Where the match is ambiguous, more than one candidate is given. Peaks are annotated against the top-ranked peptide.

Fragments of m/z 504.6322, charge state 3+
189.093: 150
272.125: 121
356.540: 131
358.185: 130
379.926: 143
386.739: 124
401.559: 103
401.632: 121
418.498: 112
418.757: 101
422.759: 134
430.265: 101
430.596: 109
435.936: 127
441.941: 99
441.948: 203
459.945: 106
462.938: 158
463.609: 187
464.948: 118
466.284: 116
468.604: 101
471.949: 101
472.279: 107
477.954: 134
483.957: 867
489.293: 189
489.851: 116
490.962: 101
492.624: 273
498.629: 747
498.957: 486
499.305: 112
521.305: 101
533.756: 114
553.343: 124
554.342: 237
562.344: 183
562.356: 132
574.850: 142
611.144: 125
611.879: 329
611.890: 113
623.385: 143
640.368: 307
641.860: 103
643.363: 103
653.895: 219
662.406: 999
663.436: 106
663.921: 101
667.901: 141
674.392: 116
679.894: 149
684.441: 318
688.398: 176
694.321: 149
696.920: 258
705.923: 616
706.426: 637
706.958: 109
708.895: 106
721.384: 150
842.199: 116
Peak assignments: y11(2+) = 662.406 | precursor-18(3+) = 498.629 | y12(2+) iso1 = 706.426 | y12(2+) = 705.923 | precursor-17(3+) = 498.957 | y10(2+) = 611.879 | y5 = 640.368 | y12-18(2+) = 696.920 | y11-17(2+) = 653.895 | y8-18(2+) = 489.293 | y9(2+) = 562.344 | y9-18(2+) = 553.343 | b3-18 = 272.125 | b12-18(2+) = 674.392 | int VTKT = 430.265 | y4-18 = 521.305 | y11(3+) = 441.941
Assignment: TSTVKKQVTKTYK
Match confidence: fairly confident
Modifications: none | Molecular formula: C67H118N18O21 | Error: +1.9 ppm | Intensity explained: 44% | Bonds covered: 5 of 12 | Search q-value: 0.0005 | Source protein: Fibrinogen alpha chain (Fga, E9PV24) | Location: 512-524 | Residues whose order the peaks leave open: K5-V8, T9-K13

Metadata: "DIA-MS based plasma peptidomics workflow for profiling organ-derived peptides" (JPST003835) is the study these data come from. Species: Mus musculus. The sample: material: plasma; extract: endogenous peptide extract. The peptides were not produced by a protease digestion step. The data come from timsTOF HT.